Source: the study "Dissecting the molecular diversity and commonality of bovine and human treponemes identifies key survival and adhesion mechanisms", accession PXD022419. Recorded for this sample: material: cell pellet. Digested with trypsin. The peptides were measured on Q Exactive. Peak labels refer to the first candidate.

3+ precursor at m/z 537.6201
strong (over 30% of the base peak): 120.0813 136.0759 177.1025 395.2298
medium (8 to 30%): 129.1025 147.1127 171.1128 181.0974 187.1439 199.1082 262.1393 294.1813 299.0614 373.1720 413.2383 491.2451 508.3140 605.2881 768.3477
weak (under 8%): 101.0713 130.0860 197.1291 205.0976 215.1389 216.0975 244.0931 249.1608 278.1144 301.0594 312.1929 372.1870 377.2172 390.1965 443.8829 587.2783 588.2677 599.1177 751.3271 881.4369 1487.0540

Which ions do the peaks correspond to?
  147.11 y1
  262.14 y2
  390.20 y3
  491.25 y4
  605.29 y5
  768.35 y6
  881.44 y7
  205.10 b2
  129.10 y1-H2O
  130.09 y1-NH3
  372.19 y3-H2O
  373.17 y3-NH3
  587.28 y5-H2O
  588.27 y5-NH3
  751.33 y6-NH3
  177.10 a2
  171.11 int(PT-CO)
  181.10 int(PT-H2O)
  187.14 int(TL-CO)
  197.13 int(TL-H2O)
  199.11 int(PT)
  215.14 int(TL)
  216.10 int(NT)
  244.09 int(QD)
  278.11 int(YN)
  294.18 int(PTL-H2O)
  312.19 int(PTL)
  413.24 int(PTLT)
  101.07 Imm-Q
  120.08 Imm-F
  136.08 Imm-Y

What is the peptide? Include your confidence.
GFPTLTIIYNTQDK
Confidence: almost certain, 99%
Other possibilities: n/a

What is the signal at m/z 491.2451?
m/z: 491.2451 | Ion: y4 | Description: the last 4 residues (TQDK), charge 1+

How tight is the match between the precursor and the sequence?
We calculate m/z 537.6190, so the error is +2.0 ppm.